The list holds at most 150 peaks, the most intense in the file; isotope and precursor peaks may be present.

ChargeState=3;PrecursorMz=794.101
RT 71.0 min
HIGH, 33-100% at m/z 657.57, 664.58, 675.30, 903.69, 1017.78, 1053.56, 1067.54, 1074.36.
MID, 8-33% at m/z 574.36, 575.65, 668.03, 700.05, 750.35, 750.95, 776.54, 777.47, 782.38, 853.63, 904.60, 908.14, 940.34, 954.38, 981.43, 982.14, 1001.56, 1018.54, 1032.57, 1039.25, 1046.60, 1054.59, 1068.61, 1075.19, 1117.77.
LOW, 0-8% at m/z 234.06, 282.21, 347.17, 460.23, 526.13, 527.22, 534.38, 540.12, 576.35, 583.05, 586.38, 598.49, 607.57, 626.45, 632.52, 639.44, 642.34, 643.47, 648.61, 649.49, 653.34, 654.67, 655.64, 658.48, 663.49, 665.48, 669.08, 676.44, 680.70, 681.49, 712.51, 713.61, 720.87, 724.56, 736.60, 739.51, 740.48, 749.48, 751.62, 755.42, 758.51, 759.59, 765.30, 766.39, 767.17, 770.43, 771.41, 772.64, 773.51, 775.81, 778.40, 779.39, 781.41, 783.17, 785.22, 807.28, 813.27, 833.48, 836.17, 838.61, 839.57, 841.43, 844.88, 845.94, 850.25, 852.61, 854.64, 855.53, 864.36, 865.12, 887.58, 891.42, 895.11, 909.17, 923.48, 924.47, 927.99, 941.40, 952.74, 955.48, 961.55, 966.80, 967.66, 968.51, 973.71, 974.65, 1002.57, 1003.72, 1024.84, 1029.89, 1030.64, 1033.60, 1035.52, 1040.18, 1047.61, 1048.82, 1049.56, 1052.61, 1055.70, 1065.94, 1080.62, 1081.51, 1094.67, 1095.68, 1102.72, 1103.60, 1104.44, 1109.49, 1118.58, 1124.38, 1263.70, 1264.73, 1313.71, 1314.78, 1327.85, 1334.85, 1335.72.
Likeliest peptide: VPTADLEDVLPLAE(me)DITNILSK
ID confidence: 0.30
Measured neutral mass: 2379.281 Da
Annotation: 234.06 [y2 +SK] | 347.17 [y3 +L] | 460.23 [y4 +I] | 574.36 [y5 +N] | 675.30 [y6 +T] | 903.69 [y8 +DI] | 1046.60 [y9 +E(me)] | 1327.85 [y12 +PLA] | 664.58 [y12^2] | 841.43 [b8] | 1053.56 [b10 +VL] | 575.65 [b11^2 +P] | 1263.70 [b12 +L] | 1334.85 [b13 +A] | 668.03 [b13^2] | 853.63 [b16^2 +E(me)DI] | 1017.78 [b19^2 +TNI] | 1074.36 [b20^2 +L] | 1117.77 [b21^2 or y10] | 676.44 [y6 13C] | 1047.61 [y9 13C] | 1054.59 [b10 13C] | 1264.73 [b12 13C] | 1335.72 [b13 13C]

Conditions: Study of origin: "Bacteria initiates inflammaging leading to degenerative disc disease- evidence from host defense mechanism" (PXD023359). The material is from Homo sapiens. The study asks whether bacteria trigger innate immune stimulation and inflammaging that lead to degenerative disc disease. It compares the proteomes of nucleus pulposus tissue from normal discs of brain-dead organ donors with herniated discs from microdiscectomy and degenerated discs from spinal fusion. Proteins were digested with trypsin. The instrument in this experiment was LTQ Orbitrap Velos; ions were fragmented by CID. Fragment masses are of low resolution, good to about 0.5 m/z.